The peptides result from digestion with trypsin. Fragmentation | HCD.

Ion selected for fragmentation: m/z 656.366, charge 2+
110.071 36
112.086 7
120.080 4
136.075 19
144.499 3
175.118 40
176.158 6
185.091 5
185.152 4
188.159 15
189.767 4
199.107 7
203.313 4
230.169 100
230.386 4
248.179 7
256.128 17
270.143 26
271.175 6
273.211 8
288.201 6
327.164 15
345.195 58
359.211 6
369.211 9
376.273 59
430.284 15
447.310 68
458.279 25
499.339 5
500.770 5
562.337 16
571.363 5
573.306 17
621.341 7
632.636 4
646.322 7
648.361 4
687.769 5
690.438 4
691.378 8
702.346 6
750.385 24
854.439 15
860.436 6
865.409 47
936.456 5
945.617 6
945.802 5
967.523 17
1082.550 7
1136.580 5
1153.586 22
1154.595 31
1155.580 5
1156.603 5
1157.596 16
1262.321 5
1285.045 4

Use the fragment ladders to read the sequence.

The precursor ion at m/z 656.366 carries charge 2+, so its neutral mass is 1310.717 Da.

Take water plus a proton (19.018) as the start and read the y series from the C-terminus:
y1 376.273: +357.255 = K(+229.16)
y2 447.310: +71.037 = A
y3 562.337: +115.027 = D
y4 691.378: +129.041 = E
y5 854.439: +163.061 = Y
y6 967.523: +113.084 = L/I
Delta (MH+ - last y): 344.20 = D with the terminal +229.16

b-ion ladder, read starting at the N-terminus, from a single proton (1.007):
b1 345.195: +344.188 = D with the terminal +229.16
b2 458.279: +113.084 = L/I
b3 621.341: +163.062 = Y
b4 750.385: +129.044 = E
b5 865.409: +115.024 = D
Step from the last b ion to MH+ less water: 428.31 = a gap (could be A + K(+229.16), in either order)

Peptide matched to the spectrum: [TMT6plex]-DLYEDAK[TMT6plex], computed mass 1310.712 Da. The masses do not tell L from I, so that choice is not read from the ladders.

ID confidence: high
Peak annotations:
m/z 376.273: y1
m/z 447.310: y2
m/z 562.337: y3
m/z 691.378: y4
m/z 854.439: y5
m/z 967.523: y6
m/z 345.195: b1
m/z 458.279: b2
m/z 621.341: b3
m/z 750.385: b4
m/z 865.409: b5
m/z 430.284: a2
m/z 136.075: Imm-Y
m/z 230.169: tag ion